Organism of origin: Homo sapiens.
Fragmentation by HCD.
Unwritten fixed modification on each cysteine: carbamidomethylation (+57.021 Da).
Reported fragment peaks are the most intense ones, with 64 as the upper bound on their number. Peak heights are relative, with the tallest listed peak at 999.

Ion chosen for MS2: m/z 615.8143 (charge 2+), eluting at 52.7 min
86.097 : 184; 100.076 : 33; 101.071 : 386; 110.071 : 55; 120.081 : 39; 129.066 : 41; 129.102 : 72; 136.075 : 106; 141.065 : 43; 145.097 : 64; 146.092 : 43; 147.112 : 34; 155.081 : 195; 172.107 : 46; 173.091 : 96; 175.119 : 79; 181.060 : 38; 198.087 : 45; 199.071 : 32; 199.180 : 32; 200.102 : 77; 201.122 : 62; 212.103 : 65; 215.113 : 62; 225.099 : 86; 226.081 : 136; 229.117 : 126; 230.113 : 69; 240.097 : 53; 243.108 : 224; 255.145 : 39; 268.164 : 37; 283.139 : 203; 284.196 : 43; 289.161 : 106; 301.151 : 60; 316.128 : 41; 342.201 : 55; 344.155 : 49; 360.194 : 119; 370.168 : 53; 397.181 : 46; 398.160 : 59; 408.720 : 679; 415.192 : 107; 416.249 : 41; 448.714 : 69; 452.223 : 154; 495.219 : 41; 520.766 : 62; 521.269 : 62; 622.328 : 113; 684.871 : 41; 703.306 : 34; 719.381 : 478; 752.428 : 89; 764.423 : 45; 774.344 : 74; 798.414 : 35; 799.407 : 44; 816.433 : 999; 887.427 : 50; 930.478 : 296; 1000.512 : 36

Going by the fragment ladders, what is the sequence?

Precursor neutral mass is 1229.614 Da (m/z 615.8143, charge state 2+).

y series, C-terminal end first, starting from the mass of water plus a proton (19.018):
y1 175.119: +156.101 = R
y 289.161: +114.042 = tentatively N, or G + G
y 452.223: +163.062 = Y
y 622.328: +170.105 = a gap that could be A + V, or G + L/I
y 719.381: +97.053 = P
y 816.433: +97.052 = P
y 930.478: +114.045 = N
Delta mass, final y ion to intact peptide (MH+): 300.14 = a gap that this step does not resolve

b series read N-terminus first; origin at a proton (1.007):
b2 173.091: +172.084 = a gap that could be A + T
b3 301.151: +128.060 = Q
b4 415.192: +114.041 = N

So far the sequence reads [172.084 Da]QNPP[170.105 Da]Y[114.042 Da]R, with masses in place of the unread parts.

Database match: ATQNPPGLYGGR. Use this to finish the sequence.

172.084 = AT (calculated 172.085)
170.105 = GL (calculated 170.106)
114.042 = GG (calculated 114.043)
The whole peptide comes to 1229.615 Da, against 1229.614 measured.

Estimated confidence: confident
Peak annotations: 86.097 Imm-L/I; 101.071 Imm-Q; 136.075 Imm-Y; 145.097 a2; 155.081 b2-H2O; 173.091 b2; 175.119 y1; 212.103 NP internal; 215.113 y2-NH3; 230.113 TQ internal; 243.108 QN internal; 268.164 PGL internal; 283.139 b3-H2O; 289.161 y3; 301.151 b3; 344.155 TQN internal; 360.194 y7(2+); 397.181 b4-H2O; 408.720 y8(2+); 415.192 b4; 452.223 y4; 495.219 b5-NH3; 622.328 y6; 719.381 y7; 799.407 y8-NH3; 816.433 y8; 930.478 y9